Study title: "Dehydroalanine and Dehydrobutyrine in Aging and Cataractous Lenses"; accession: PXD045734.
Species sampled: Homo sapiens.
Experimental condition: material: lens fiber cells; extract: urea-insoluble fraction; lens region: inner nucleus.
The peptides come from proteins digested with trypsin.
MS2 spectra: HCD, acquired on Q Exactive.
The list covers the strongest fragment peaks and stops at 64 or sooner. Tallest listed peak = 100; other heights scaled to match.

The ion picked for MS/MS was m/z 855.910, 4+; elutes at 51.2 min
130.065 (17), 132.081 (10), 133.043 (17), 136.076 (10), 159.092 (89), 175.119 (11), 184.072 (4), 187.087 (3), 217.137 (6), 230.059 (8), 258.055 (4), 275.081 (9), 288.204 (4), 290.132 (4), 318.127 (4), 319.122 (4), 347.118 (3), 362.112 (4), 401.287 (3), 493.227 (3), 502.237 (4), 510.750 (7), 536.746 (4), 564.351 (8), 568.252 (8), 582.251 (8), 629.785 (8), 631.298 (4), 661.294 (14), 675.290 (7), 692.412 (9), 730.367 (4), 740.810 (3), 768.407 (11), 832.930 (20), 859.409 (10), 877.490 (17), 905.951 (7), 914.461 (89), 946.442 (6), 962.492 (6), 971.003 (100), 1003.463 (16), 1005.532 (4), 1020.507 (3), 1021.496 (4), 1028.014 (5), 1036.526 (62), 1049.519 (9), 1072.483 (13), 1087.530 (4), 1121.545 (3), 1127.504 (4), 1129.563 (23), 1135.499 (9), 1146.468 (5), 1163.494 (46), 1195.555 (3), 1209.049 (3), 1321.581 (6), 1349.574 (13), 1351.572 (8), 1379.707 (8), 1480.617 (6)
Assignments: y1 +R at 175.119, y2 +L at 288.204, y3 +L at 401.287, y4 +Y at 564.351, y5 +Q at 692.412, y7 +GQ at 877.490, y11 at 1379.707, y12²⁺ +R at 768.407, y13²⁺ +E at 832.930, y14²⁺ +Y at 914.461, y15²⁺ +L at 971.003, y16²⁺ +M at 1036.526, y17²⁺ +W at 1129.563, y24³⁺ at 1020.507, y25³⁺ +S at 1049.519, y26³⁺ +N at 1087.530, b2 +C(cam)N at 275.081, b3 +S at 362.112, b5 +IR at 631.298, b6 +V at 730.367, b7 +E at 859.409, b8 +S at 946.442, b9 +G at 1003.463, b9²⁺ at 502.237, b10 +C(cam) at 1163.494, b10²⁺ at 582.251, b11 +W at 1349.574, b11²⁺ at 675.290, b12 +M at 1480.617, b12²⁺ at 740.810, y14-NH3²⁺ at 905.951, y15-NH3²⁺ at 962.492, y16-NH3²⁺ at 1028.014, b2-NH3 at 258.055, b9-H2O²⁺ at 493.227, b10-NH3 at 1146.468, a1 at 133.043, a10 at 1135.499, a11 at 1321.581, internal WM-CO at 290.132, internal WM at 318.127, internal C(cam)W-CO at 319.122, internal C(cam)W at 347.118, imm(Y) at 136.076, imm(W) at 159.092
Matches:
- C(cam)NSIRVESGC(cam)WMLYERPNYQGQQYLLR	confident, 99%
Mods: carbamidomethylation on C1 and carbamidomethylation on C10
Theoretical neutral mass: 3419.5962 Da
Explained intensity: 84%
Organism: Homo sapiens